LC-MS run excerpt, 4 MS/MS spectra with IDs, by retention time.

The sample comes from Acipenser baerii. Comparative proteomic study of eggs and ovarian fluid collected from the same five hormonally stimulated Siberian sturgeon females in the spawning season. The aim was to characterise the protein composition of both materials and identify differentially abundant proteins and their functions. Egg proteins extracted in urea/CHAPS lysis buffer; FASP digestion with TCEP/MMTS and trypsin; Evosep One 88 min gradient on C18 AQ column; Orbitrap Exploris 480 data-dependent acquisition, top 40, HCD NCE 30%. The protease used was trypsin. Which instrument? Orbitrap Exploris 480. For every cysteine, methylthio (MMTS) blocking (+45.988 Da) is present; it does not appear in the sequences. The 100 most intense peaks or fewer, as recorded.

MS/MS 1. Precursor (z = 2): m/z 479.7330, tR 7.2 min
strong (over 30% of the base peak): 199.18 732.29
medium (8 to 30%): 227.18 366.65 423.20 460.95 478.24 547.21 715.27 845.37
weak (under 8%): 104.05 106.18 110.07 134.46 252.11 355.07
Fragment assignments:
  547.21 y4
  732.29 y6
  366.65 y6 2+
  845.37 y7
  423.20 y7 2+
  227.18 b2
  715.27 y6-NH3
  199.18 a2
  110.07 imm H
Potential peptides:
  IIGQHNCK: 90%
PTMs: only the fixed ones | Cleavages seen: 3 of 7

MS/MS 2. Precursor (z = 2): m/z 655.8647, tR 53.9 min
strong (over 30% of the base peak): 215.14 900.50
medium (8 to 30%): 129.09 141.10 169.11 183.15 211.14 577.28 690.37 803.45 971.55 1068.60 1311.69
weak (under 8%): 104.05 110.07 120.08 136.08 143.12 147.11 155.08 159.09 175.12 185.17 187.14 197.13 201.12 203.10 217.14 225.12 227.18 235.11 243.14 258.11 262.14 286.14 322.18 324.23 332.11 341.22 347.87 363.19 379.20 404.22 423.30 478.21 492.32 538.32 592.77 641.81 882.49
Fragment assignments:
  147.11 y1
  262.14 y2
  363.19 y3
  478.21 y4
  577.28 y5
  690.37 y6
  803.45 y7
  900.50 y8
  971.55 y9
  1068.60 y10
  243.14 b2
  882.49 y8-H2O
  225.12 b2-H2O
  322.18 b3-H2O
  215.14 a2
  183.15 int LP-CO
  211.14 int LP
  227.18 int LL
  324.23 int PLL
  332.11 int DTD
  423.30 int PLLV
  492.32 int PAPLL
  538.32 int PLLVD
Potential peptides:
  ELPAPLLVDTDK: 99%
PTMs: none | Cleavages seen: 10 of 11

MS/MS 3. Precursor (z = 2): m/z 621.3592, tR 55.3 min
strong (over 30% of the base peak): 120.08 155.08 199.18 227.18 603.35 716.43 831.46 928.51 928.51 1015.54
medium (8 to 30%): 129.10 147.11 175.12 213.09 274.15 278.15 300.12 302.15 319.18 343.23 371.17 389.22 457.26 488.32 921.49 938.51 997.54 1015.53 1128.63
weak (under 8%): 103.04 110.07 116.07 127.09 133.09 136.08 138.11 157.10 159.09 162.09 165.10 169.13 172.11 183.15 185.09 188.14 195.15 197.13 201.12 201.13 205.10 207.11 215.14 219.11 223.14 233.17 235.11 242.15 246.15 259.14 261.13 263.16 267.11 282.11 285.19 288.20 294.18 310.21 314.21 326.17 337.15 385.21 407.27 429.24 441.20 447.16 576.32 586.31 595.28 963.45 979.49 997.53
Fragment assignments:
  175.12 y1
  288.20 y2
  488.32 y4
  603.35 y5
  716.43 y6
  831.46 y7
  928.51 y8
  1015.54 y9
  1128.63 y10
  227.18 b2
  314.21 b3
  997.54 y9-H2O
  199.18 a2
  157.10 int SP-CO
  185.09 int SP
  197.13 int TL-H2O
  213.09 int PD
  215.14 int TL
  282.11 int SPD-H2O
  300.12 int SPD
  326.17 int PDL
  441.20 int PDLD
Potential peptides:
  ILSPDLDVTLR: 99%
PTMs: none | Cleavages seen: 9 of 10

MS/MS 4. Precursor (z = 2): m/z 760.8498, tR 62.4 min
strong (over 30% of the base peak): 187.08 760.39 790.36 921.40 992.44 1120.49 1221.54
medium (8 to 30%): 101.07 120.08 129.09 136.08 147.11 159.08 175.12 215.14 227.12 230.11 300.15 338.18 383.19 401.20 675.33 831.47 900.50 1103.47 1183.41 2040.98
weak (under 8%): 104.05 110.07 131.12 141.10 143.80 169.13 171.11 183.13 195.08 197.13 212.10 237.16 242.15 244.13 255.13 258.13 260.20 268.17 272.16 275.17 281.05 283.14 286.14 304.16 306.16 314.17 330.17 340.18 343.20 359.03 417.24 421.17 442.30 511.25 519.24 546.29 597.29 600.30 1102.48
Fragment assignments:
  175.12 y1
  304.16 y2
  417.24 y3
  546.29 y4
  675.33 y5
  790.36 y6
  921.40 y7
  992.44 y8
  1120.49 y9
  1221.54 y10
  300.15 b3
  401.20 b4
  600.30 b6
  1102.48 y9-H2O
  1103.47 y9-NH3
  383.19 b4-H2O
  511.25 b5-H2O
  272.16 a3
  197.13 int LT-H2O
  212.10 int TQ-H2O
  215.14 int LT
  230.11 int TQ
  343.20 int LTQ
  101.07 imm Q
  104.05 imm M
Potential peptides:
  DALTQAMDEELER: 99%
PTMs: none | Cleavages seen: 10 of 12